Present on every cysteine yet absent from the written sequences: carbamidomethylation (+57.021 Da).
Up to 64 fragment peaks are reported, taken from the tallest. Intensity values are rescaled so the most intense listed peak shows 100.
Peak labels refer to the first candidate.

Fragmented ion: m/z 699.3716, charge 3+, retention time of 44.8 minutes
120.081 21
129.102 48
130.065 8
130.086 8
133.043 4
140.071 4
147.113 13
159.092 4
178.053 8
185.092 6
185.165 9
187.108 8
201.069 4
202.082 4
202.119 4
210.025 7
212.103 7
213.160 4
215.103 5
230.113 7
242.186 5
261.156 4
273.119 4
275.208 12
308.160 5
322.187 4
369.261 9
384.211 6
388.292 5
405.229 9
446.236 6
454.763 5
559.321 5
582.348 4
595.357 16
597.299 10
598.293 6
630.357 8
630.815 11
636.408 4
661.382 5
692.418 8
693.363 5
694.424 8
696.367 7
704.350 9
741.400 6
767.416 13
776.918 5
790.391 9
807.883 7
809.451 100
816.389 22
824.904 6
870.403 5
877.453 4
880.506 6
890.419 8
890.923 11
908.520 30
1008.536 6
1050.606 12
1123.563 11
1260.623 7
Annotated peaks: 147.113 y(1)+; 261.156 y(2)+; 446.236 y(4)+; 559.321 y(5)+; 630.357 y(6)+; 767.416 y(7)+; 384.211 y(7)++; 880.506 y(8)+; 1050.606 y(10)+; 582.348 y(11)++; 661.382 y(13)++; 741.400 y(14)++; 776.918 y(15)++; 877.453 y(17)++; 230.113 b(2)+; 129.102 y(1)-H2O+; 130.086 y(1)-NH3+; 212.103 b(2)-H2O+; 597.299 b(6)-H2O+; 202.119 a(2)+; 693.363 precursor-H2O+++; 273.119 SNA internal; 322.187 IHA internal; 133.043 imm. C(cam)
Proposed peptide: QTISNACGTIGLIHAIANNK (confident)
Monoisotopic mass: 2095.0844 Da
Error: +4.1 ppm
Bond coverage: 14 of 19
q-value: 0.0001
From protein: Ubiquitin carboxyl-terminal hydrolase isozyme L3 (UCHL3, P15374)
Residues: 89-108
Species: Homo sapiens
Order not fixed by the main ion series: Q1-T2, S4-N5, G8-T9, G11-L12, A17-N18

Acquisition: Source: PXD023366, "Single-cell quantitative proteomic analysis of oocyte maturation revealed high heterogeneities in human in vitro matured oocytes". Organism: Homo sapiens. Conditions of this sample: material: oocyte (single cell); time: germinal vesicle stage; treatment: none (immature). The digestion used trypsin. Instrument = Q Exactive HF; fragmentation = HCD.